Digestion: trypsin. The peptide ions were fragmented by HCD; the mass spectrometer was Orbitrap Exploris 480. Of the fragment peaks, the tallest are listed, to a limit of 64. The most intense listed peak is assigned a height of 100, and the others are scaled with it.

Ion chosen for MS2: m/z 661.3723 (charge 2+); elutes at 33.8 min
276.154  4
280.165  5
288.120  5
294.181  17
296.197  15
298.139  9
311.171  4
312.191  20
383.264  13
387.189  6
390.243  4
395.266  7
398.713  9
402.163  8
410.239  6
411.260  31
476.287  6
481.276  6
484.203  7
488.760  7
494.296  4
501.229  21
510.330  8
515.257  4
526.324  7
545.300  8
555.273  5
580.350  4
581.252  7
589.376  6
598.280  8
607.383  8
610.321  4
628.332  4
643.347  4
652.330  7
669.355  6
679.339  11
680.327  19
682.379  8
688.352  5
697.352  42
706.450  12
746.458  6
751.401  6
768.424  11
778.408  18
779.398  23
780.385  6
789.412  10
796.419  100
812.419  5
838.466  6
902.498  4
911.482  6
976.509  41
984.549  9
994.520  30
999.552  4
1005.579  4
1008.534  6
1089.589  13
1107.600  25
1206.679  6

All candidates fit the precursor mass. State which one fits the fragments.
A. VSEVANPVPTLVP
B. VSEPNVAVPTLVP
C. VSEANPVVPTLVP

C, VSEANPVVPTLVP.

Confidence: very high, 99%
Fragment ions: 526.324 = y(5); 387.189 = b(4); 501.229 = b(5); 598.280 = b(6); 697.352 = b(7); 796.419 = b(8); 994.520 = b(10); 1107.600 = b(11); 1206.679 = b(12); 411.260 = y(4)-18; 607.383 = y(6)-18; 706.450 = y(7)-18; 298.139 = b(3)-18; 484.203 = b(5)-17; 581.252 = b(6)-17; 679.339 = b(7)-18; 680.327 = b(7)-17; 778.408 = b(8)-18; 779.398 = b(8)-17; 976.509 = b(10)-18; 1089.589 = b(11)-18; 669.355 = a(7); 768.424 = a(8); 288.120 = internal SEA; 294.181 = internal PTL-18; 296.197 = internal PVV; 311.171 = internal NPV; 312.191 = internal PTL; 402.163 = internal SEAN; 410.239 = internal NPVV; 494.296 = internal PVVPT